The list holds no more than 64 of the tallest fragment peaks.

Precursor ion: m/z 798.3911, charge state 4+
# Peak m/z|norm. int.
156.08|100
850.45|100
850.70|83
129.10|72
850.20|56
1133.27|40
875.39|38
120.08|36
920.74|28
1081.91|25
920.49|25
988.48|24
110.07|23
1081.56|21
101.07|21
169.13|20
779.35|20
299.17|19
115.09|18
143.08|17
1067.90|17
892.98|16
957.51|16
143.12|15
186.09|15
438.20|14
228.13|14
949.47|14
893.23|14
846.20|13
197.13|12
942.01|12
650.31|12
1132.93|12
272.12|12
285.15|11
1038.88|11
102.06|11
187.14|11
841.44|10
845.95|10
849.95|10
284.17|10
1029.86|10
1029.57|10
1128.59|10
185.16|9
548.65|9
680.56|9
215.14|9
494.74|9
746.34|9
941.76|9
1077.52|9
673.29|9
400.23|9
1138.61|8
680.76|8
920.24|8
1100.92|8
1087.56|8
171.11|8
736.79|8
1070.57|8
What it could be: {"TLNPRDPESAPVYQLETAMGAGIECFPGAR": "60%"}
Peaks accounted for:
m/z 101.07: imm(Q)
m/z 102.06: imm(E)
m/z 120.08: imm(F)
m/z 187.14: a2
m/z 197.13: b2-H2O
m/z 215.14: b2
m/z 400.23: y4
m/z 650.31: y6
m/z 746.34: y15-H2O 2+
m/z 779.35: y7
m/z 841.44: b15 2+
m/z 1077.52: y11

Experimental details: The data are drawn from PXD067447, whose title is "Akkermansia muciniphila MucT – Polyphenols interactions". The biological source of the sample is Akkermansia muciniphila ATCC BAA-835. Digestion enzyme: trypsin. The fragmentation method was HCD, and the measurements were made on Orbitrap Exploris 480.